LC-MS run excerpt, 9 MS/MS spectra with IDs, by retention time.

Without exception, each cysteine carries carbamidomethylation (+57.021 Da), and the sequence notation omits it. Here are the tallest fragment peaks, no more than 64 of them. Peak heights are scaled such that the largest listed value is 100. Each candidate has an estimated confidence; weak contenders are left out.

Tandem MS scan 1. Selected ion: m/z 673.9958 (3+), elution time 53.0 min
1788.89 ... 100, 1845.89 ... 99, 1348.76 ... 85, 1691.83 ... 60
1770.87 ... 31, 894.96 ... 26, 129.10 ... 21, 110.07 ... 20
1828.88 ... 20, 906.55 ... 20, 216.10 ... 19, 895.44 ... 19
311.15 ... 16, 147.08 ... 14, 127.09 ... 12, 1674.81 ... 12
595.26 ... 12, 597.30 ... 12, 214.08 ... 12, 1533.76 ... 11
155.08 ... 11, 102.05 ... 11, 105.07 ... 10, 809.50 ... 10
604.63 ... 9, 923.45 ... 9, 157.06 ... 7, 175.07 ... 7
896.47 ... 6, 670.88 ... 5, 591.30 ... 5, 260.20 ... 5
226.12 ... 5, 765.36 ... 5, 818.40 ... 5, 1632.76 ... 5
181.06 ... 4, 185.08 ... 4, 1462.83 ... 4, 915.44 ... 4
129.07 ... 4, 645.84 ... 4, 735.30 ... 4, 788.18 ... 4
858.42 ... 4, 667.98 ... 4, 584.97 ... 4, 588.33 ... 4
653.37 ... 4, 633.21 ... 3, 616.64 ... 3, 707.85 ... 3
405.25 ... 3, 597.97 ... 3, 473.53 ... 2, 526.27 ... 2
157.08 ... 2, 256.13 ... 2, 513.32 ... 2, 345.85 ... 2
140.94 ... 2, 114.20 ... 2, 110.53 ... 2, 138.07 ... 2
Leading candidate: SSGPGTNEDLEQRQFNKL, probable, 90%
Peak annotations: y2 at 260.20; y9++ at 588.33; y10++ at 645.84; y12 at 1533.76; y14 at 1691.83; y15 at 1788.89; y15++ at 894.96; y16 at 1845.89; y16++ at 923.45; b2 at 175.07; y14-NH3 at 1674.81; y15-H2O at 1770.87; y16-NH3 at 1828.88; b2-H2O at 157.06; b3-H2O at 214.08; a2 at 147.08; precursor-H2O+++ at 667.98; internal-GP-CO at 127.09; internal-GP at 155.08; internal-TN at 216.10; internal-PGT at 256.13; imm E at 102.05

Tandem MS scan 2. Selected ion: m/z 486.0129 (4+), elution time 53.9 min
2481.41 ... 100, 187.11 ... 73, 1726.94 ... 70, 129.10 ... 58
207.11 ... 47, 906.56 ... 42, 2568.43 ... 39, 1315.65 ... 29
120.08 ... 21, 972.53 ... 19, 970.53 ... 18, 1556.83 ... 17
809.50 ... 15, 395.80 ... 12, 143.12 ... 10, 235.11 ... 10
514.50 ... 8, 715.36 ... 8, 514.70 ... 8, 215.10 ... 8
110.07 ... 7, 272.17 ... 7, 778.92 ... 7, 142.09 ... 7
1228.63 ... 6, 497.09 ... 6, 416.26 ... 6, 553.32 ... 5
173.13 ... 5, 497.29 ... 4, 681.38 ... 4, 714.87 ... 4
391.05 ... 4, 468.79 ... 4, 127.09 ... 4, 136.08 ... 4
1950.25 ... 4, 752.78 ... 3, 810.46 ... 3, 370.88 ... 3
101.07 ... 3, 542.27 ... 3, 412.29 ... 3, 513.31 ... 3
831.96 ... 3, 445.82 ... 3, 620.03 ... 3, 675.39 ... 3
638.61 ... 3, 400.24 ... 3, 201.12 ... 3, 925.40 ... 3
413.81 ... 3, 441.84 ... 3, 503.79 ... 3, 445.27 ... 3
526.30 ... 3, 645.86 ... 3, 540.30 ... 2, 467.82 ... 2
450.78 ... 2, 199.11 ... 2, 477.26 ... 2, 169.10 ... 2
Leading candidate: DVGIKLSGAQYQQHGRAL, probable, 90%
Peak annotations: y4 at 416.26; y5 at 553.32; y6 at 681.38; y11 at 1228.63; y12 at 1315.65; y13++ at 714.87; y14 at 1556.83; y14++ at 778.92; y16 at 1726.94; b2 at 215.10; y9-NH3++ at 542.27; a2 at 187.11; internal-GIKL at 412.29; imm Q at 101.07; imm H at 110.07; imm Y at 136.08

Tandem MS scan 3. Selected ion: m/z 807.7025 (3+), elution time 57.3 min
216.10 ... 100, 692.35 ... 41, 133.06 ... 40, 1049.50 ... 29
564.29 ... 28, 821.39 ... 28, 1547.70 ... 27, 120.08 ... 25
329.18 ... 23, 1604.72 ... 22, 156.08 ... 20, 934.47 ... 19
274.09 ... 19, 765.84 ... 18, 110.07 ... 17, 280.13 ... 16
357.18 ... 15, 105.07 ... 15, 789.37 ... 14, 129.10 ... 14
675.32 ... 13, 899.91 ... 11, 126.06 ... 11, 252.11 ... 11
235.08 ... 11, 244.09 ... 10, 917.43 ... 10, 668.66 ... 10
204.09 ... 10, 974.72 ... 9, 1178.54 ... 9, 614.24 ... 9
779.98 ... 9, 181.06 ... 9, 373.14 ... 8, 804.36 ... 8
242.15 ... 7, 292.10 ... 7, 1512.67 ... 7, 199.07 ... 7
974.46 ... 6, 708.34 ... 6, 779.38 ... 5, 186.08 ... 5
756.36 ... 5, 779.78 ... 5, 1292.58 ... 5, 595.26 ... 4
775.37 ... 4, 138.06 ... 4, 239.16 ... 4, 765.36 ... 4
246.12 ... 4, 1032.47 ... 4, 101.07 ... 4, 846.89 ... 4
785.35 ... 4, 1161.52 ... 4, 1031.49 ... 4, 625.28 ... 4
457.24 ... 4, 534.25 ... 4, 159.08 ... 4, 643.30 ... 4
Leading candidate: SQLQDASSGPGTNEDLEQRQFN, confident, 99%
Peak annotations: y1 at 133.06; y2 at 280.13; y4 at 564.29; y5 at 692.35; y6 at 821.39; y7 at 934.47; y8 at 1049.50; y9 at 1178.54; y10 at 1292.58; y13 at 1547.70; y14 at 1604.72; b2 at 216.10; b3 at 329.18; b4 at 457.24; b6 at 643.30; y5-NH3 at 675.32; y6-NH3 at 804.36; y7-NH3 at 917.43; y8-H2O at 1031.49; y8-NH3 at 1032.47; y9-NH3 at 1161.52; y13-H2O++ at 765.36; y13-NH3++ at 765.84; b2-NH3 at 199.07; b6-H2O at 625.28; internal-AS at 159.08; internal-QL at 242.15; internal-QD at 244.09; internal-LQD at 357.18; internal-PGTNED at 614.24; imm Q at 101.07; imm F at 120.08

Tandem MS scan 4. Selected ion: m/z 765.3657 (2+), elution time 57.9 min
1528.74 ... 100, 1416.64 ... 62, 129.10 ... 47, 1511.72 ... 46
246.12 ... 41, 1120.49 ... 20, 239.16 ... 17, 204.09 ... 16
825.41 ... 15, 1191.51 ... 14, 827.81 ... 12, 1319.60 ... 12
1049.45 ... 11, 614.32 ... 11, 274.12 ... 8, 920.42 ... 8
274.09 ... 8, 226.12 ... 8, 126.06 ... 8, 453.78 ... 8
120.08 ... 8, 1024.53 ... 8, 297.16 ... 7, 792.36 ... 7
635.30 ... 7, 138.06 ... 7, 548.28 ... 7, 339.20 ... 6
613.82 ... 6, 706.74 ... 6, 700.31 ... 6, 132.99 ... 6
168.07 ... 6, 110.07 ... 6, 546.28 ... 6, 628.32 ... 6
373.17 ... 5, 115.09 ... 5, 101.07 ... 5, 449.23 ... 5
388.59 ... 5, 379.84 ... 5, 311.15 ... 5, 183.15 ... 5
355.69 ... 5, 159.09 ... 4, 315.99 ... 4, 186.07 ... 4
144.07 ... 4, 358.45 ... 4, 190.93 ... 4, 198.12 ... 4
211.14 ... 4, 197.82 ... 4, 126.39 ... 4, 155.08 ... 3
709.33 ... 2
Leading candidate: LPQAAEQDEMRLE, confident, 99%
Peak annotations: y4 at 548.28; y6 at 792.36; y7 at 920.42; y8 at 1049.45; y9 at 1120.49; y10 at 1191.51; y11 at 1319.60; y12 at 1416.64; b2 at 211.14; b3 at 339.20; b11++ at 635.30; y12-NH3++ at 700.31; a2 at 183.15; internal-PQA at 297.16; imm Q at 101.07

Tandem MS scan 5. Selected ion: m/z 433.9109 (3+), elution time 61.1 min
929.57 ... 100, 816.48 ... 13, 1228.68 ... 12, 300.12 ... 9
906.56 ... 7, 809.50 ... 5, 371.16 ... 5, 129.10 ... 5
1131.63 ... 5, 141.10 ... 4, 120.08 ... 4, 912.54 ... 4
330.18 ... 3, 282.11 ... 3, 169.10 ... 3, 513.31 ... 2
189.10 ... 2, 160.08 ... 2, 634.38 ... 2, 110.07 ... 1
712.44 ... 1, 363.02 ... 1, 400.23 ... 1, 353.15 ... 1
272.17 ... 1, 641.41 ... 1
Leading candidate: APPHSLPVTGAPR, probable, 90%
Peak annotations: y2 at 272.17; y4 at 400.23; y11 at 1131.63; y12 at 1228.68; b2 at 169.10; a2 at 141.10; imm H at 110.07

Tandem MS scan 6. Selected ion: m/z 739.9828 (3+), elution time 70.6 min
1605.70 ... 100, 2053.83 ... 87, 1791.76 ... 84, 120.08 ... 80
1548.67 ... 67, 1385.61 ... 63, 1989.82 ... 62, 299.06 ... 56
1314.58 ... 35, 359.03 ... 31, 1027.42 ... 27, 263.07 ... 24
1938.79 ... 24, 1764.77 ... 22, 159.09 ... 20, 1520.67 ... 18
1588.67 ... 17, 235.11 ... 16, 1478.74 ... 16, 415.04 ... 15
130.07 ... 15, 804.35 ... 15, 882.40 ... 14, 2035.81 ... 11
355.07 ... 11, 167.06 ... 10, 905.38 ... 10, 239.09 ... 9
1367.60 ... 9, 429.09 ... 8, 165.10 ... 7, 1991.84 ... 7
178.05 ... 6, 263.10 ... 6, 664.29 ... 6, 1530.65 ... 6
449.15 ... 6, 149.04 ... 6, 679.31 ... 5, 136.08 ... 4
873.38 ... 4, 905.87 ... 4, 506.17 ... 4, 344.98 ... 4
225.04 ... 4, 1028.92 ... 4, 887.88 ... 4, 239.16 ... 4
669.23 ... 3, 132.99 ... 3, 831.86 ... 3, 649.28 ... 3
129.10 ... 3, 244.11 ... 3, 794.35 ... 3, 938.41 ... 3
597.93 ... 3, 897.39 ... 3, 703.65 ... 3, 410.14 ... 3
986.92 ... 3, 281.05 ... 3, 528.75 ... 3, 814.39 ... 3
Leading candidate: QRPRMEEEEEAYGWM(ox)DF-(amid), probable, 95%
Peak annotations: y1 at 165.10; b8++ at 528.75; b10 at 1314.58; b11 at 1385.61; b12 at 1548.67; b13 at 1605.70; b14 at 1791.76; b16 at 2053.83; b16++ at 1027.42; b10-NH3++ at 649.28; b11-H2O at 1367.60; b12-H2O at 1530.65; b13-NH3 at 1588.67; b13-H2O++ at 794.35; b14-NH3++ at 887.88; b16-CH4SO at 1989.82; b16-H2O at 2035.81; a12 at 1520.67; internal-AY at 235.11; internal-GW at 244.11; internal-M(ox)D at 263.07; internal-WM(ox)D at 449.15; internal-GWM(ox)D at 506.17; imm F at 120.08; imm Y at 136.08; imm W at 159.09

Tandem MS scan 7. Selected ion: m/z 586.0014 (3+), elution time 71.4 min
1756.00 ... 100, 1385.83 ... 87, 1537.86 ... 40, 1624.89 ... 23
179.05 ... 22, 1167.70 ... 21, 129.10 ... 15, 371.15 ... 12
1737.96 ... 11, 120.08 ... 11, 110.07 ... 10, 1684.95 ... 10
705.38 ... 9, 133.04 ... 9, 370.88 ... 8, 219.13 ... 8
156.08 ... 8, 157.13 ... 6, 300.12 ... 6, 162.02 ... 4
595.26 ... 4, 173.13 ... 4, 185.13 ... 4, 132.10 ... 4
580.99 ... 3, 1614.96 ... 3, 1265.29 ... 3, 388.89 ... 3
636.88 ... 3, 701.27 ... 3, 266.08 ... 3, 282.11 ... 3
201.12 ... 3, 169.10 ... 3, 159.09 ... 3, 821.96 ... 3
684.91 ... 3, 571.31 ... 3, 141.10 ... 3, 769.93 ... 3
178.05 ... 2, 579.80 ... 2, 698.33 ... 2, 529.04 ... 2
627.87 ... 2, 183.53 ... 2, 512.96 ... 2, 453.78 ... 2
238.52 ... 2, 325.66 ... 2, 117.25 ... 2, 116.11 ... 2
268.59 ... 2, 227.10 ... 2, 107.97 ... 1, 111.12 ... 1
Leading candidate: APSDPRLRQFLQKSL, probable, 90%
Peak annotations: y1 at 132.10; y2 at 219.13; y11 at 1385.83; y14 at 1684.95; b2 at 169.10; b4 at 371.15; b12++ at 705.38; b13 at 1537.86; b14 at 1624.89; y2-H2O at 201.12; y11-NH3++ at 684.91; a2 at 141.10; internal-PSD-H2O at 282.11; internal-PSD at 300.12; imm F at 120.08

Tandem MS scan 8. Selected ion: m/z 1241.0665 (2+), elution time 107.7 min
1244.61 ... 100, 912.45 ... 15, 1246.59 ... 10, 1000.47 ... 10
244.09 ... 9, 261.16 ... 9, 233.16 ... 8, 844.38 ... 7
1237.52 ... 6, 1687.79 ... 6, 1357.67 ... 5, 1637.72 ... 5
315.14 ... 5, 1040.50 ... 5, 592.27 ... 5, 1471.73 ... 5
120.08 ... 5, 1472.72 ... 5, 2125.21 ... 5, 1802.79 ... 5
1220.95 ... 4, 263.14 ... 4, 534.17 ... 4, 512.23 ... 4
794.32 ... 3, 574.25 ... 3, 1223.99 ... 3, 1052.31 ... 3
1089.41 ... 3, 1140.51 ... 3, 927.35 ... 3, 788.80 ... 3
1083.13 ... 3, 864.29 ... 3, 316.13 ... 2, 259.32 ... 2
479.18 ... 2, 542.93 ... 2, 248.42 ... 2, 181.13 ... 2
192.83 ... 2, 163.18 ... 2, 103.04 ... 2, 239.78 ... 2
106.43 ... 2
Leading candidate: LFTDDSDSENLPFRPEGLDQW, probable, 90%
Peak annotations: y7 at 844.38; y8 at 1000.47; y10 at 1244.61; y11 at 1357.67; y12 at 1471.73; y14 at 1687.79; b2 at 261.16; b5 at 592.27; b7 at 794.32; b11 at 1237.52; b14 at 1637.72; y2-H2O at 315.14; y2-NH3 at 316.13; b5-H2O at 574.25; a2 at 233.16; internal-EN at 244.09; internal-FTDD at 479.18; internal-PEGLD at 512.23; imm F at 120.08

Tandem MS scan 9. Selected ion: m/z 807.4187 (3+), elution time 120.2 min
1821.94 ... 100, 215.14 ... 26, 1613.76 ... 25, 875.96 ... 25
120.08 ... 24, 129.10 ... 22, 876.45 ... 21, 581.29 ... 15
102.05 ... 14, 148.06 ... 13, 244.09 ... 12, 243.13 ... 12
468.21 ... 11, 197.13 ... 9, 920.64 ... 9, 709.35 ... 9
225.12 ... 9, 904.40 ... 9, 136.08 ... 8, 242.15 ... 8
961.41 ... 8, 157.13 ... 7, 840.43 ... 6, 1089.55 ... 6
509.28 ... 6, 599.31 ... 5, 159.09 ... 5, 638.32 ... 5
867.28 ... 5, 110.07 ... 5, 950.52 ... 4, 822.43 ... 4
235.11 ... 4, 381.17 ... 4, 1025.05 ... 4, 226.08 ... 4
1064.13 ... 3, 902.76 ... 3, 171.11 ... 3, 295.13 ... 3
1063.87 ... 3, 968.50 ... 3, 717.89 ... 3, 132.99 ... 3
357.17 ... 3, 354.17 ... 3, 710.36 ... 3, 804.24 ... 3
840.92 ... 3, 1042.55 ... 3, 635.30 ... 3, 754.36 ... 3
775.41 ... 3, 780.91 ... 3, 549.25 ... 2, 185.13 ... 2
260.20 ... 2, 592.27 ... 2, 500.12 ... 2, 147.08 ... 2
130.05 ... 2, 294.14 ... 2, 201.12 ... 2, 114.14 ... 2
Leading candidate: ELENLAAMDLELQKIAEKFSQ, confident, 99%
Peak annotations: y1 at 147.08; y3 at 381.17; y4 at 509.28; y5 at 638.32; y6 at 709.35; y7 at 822.43; y8 at 950.52; y14++ at 840.43; y15++ at 875.96; y16 at 1821.94; y18++ at 1025.05; y19++ at 1089.55; b2 at 243.13; b5 at 599.31; y1-NH3 at 130.05; b2-H2O at 225.12; b3-H2O at 354.17; b4-H2O at 468.21; b5-H2O at 581.29; a1 at 102.05; a2 at 215.14; internal-LA-CO at 157.13; internal-LA at 185.13; internal-EN-H2O at 226.08; internal-FS at 235.11; internal-LQ at 242.15; internal-EN at 244.09; imm F at 120.08

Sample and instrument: The sample originates from Mus musculus. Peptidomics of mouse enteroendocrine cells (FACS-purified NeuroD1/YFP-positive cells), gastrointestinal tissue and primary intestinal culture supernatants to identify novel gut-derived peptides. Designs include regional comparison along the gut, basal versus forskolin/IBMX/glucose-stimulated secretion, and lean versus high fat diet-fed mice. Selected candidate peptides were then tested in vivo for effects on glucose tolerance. A protease was not used on the sample before the peptides were measured. What were the spectra measured on? Q Exactive.